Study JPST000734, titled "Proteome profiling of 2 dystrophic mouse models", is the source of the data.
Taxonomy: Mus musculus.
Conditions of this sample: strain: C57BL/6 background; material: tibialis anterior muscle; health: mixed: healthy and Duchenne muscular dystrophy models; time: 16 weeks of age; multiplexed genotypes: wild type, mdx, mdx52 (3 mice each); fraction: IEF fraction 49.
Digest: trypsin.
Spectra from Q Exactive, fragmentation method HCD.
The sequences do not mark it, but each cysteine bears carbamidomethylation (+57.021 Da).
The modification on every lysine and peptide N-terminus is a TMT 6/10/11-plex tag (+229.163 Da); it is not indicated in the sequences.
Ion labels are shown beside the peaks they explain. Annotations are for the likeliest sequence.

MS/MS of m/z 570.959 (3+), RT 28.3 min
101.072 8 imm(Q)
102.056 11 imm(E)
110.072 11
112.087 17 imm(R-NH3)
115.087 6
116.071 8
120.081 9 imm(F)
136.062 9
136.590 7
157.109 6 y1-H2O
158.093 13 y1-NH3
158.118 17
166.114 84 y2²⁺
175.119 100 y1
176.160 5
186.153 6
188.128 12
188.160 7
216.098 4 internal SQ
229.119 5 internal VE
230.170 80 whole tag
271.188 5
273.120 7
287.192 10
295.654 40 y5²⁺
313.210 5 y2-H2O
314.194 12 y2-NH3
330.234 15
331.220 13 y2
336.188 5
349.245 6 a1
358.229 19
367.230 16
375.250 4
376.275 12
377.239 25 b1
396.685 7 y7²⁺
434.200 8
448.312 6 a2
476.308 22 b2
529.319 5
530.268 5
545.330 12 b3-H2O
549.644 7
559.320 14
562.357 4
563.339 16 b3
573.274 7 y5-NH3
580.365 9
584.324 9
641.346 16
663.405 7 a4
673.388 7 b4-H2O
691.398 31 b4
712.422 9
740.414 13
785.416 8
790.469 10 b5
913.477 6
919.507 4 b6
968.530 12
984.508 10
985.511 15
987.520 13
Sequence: FVSQVESDSGDRR [secure, 99%]
Elemental formula: C68[13C]4H116N21[15N]O26
Intensity explained: 62%
From protein: Hexokinase-4 (Gck, P52792)
Residues: 334-346
Species: Mus musculus
Order not shown by the fragments: S7-D8, S9-D11